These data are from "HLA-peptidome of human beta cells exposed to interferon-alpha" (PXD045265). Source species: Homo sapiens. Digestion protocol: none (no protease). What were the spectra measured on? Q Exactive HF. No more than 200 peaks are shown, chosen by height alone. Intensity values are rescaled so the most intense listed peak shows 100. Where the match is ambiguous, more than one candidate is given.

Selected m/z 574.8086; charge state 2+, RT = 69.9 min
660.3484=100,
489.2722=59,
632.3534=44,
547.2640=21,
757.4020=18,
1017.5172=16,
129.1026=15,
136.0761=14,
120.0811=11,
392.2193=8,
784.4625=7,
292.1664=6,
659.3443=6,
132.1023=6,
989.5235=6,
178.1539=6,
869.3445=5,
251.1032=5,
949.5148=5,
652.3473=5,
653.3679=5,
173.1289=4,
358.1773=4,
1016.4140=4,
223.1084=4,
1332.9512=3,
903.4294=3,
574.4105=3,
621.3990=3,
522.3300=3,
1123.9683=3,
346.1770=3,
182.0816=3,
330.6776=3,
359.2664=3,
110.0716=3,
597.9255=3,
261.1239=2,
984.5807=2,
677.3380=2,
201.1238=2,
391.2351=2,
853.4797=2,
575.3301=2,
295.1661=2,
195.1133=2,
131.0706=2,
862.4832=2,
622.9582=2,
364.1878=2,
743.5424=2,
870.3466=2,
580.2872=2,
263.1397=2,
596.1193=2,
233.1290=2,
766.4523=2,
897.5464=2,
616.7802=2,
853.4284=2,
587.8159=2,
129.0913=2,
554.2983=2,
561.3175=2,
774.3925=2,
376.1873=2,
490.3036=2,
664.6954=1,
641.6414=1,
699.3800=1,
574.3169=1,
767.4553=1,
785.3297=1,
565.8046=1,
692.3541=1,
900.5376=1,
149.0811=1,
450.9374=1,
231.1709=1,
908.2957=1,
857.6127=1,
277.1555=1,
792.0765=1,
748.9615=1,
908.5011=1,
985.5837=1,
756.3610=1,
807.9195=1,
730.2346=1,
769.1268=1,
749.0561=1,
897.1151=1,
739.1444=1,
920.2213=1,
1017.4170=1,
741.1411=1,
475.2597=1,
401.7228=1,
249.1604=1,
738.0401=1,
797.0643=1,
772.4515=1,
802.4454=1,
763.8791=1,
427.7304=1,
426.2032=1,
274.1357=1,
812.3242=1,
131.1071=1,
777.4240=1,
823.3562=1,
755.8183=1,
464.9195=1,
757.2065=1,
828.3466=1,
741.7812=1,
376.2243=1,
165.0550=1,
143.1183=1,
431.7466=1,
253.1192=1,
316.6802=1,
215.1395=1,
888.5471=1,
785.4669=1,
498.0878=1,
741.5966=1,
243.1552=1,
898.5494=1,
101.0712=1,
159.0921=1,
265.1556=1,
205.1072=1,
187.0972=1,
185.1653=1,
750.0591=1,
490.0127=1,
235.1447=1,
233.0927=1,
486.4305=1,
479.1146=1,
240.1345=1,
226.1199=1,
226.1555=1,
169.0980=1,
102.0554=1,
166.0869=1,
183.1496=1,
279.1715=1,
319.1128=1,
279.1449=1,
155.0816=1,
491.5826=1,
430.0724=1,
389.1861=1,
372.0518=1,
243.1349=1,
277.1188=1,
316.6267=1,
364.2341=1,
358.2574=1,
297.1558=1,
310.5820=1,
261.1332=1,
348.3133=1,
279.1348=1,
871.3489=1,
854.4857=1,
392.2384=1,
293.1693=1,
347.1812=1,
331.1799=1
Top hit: REFNIPPYL, probability 0.98
Monoisotopic mass: 1147.6026 Da
Share of listed intensity explained: 57%
Bonds covered: 5 of 8
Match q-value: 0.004
From protein: Deubiquitinating protein VCPIP1 (VCPIP1, Q96JH7)
Protein positions: 806-814
Measured neutral mass: 1147.603 Da
Peaks accounted for:
immonium E: 102.0554
immonium F: 120.0811
y1: 132.1023
immonium Y: 136.0761
internal PP: 195.1133
internal PY-CO: 233.1290
internal PY: 261.1239
b4^2: 274.1357
internal EF: 277.1188
y2-H2O: 277.1555
y2: 295.1661
b5^2: 330.6776
b5^2 M+1: 331.1799
internal PPY: 358.1773
y3: 392.2193
b7^2: 427.7304
y4: 489.2722
b4: 547.2640
prec-H2O^2: 565.8046
a5: 632.3534
b5: 660.3484
y6-NH3: 699.3800
b6: 757.4020
a8: 989.5235
b8: 1017.5172